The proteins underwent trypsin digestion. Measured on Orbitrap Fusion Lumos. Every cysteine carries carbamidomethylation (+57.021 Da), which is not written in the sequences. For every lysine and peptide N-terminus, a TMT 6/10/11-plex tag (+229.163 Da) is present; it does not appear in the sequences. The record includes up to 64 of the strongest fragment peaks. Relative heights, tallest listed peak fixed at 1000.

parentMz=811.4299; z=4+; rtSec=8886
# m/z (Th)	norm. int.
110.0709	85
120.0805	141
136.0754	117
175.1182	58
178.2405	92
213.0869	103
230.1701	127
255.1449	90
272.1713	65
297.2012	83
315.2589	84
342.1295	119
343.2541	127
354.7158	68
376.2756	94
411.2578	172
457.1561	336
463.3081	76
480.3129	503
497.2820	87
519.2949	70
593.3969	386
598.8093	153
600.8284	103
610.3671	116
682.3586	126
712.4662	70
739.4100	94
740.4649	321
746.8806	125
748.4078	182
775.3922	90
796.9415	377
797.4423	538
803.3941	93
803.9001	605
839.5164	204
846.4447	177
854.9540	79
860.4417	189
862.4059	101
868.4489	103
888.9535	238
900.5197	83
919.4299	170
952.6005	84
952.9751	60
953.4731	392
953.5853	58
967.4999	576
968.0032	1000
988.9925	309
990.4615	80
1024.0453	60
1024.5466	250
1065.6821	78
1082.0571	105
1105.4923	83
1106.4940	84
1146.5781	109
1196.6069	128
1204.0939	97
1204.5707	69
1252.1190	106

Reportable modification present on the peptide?
The answer is no.

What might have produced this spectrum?
LHLFPDEDIPEDIRENLVEELPQPR - 0.99

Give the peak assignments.
Imm-H: 110.0709
Imm-F: 120.0805
y1+: 175.1182
whole tag: 230.1701
y2-NH3+: 255.1449
y2+: 272.1713
b3++: 297.2012
a1+: 315.2589
internal-PDE: 342.1295
b1+: 343.2541
internal-PDED: 457.1561
b2+: 480.3129
y4+: 497.2820
b3+: 593.3969
b8++: 598.8093
y5+: 610.3671
a4+: 712.4662
y6+: 739.4100
b4+: 740.4649
y13++: 796.9415
y13++ isotope: 797.4423
y7+: 868.4489
y16++: 967.4999
y16++ isotope: 968.0032
y17++: 1024.0453
b16++: 1082.0571
b8+: 1196.6069
y21++: 1252.1190

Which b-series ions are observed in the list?
b1, b2, b3, b4, b8 and b16.

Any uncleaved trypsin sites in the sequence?
The count is 1, after R14.